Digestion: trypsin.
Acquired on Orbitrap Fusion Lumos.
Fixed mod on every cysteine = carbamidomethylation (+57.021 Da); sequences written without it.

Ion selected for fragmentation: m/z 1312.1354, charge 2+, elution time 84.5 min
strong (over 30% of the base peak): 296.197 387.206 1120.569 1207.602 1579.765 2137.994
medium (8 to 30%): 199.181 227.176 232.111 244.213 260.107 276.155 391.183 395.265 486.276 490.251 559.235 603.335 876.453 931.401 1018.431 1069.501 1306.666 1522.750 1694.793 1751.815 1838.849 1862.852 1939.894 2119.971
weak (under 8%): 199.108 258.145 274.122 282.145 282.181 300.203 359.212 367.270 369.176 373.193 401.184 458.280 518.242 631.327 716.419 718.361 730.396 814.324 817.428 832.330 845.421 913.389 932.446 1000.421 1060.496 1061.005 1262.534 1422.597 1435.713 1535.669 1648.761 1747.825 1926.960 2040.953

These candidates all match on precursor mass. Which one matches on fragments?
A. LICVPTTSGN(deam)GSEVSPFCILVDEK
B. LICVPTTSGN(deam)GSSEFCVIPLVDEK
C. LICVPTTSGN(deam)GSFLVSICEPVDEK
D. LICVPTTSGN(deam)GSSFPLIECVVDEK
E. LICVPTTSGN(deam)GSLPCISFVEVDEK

Chosen: A (LICVPTTSGN(deam)GSEVSPFCILVDEK).

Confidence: very high
Peak identities: b3 at 387.206, y20 at 2137.994, y9 at 1120.569, y10 at 1207.602, y14 at 1579.765, y20^2 at 1069.501, b2 at 227.176, a2 at 199.181, internal-CV-CO at 232.111, y5 at 603.335, y3 at 391.183, y16 at 1751.815, y17 at 1838.849, y4 at 490.251, y15 at 1694.793, internal-CV at 260.107, y11 at 1306.666, y2 at 276.155, b4 at 486.276, y20-H2O at 2119.971, internal-PTTSGN(deam) at 559.235, y7 at 876.453, y18 at 1939.894, y13 at 1522.750, y2-H2O at 258.145, y6 at 716.419, internal-ICV at 373.193, a4 at 458.280, y12 at 1435.713, y12^2 at 718.361, internal-PFCIL at 631.327, y19 at 2040.953, y20-H2O^2 iso1 at 1061.005, internal-IC at 274.122, internal-PFCI at 518.242, b17 at 1747.825, a3 at 359.212, internal-PFCILV at 730.396, y20-H2O^2 at 1060.496, internal-PT at 199.108